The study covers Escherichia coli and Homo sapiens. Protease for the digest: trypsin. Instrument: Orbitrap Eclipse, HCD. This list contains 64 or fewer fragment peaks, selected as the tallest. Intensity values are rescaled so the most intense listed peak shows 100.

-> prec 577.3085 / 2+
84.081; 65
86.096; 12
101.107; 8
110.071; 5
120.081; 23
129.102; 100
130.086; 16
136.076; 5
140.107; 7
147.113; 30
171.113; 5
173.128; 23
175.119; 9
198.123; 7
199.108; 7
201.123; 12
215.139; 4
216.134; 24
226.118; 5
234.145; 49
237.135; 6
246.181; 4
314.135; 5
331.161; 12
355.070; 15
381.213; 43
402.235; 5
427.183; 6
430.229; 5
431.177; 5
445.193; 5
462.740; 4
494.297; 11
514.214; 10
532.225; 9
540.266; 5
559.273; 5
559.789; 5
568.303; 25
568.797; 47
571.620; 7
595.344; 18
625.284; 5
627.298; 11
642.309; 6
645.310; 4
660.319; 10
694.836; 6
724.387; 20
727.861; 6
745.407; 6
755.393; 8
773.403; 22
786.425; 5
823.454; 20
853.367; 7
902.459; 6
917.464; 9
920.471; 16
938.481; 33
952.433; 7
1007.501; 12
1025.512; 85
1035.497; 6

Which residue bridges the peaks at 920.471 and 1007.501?
The observed gap, 87.030, agrees with the residue mass of serine (S), 87.032.

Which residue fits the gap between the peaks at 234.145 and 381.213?
Difference 147.068, in line with phenylalanine (F) (residue mass 147.068).

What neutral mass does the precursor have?
It comes to 1152.602 Da, via (m/z − 1.00728) × 2.

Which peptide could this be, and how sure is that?
1. KSDVETIFSK, 0.99

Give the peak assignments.
84.081 K-NH3 immonium; 86.096 L/I immonium; 101.107 a1; 120.081 F immonium; 129.102 y1-H2O; 130.086 y1-NH3; 147.113 y1; 198.123 b2-H2O; 199.108 b2-NH3; 215.139 internal-TI; 216.134 b2; 234.145 y2; 314.135 b3-NH3; 331.161 b3; 381.213 y3; 402.235 a4; 430.229 b4; 431.177 internal-SDVE; 445.193 internal-DVET; 494.297 y4; 559.273 b5; 568.303 p-H2O++; 568.797 p-NH3++; 595.344 y5; 642.309 b6-H2O; 660.319 b6; 724.387 y6; 745.407 a7; 755.393 b7-H2O; 773.403 b7; 823.454 y7; 902.459 b8-H2O; 920.471 b8; 938.481 y8; 1007.501 b9; 1025.512 y9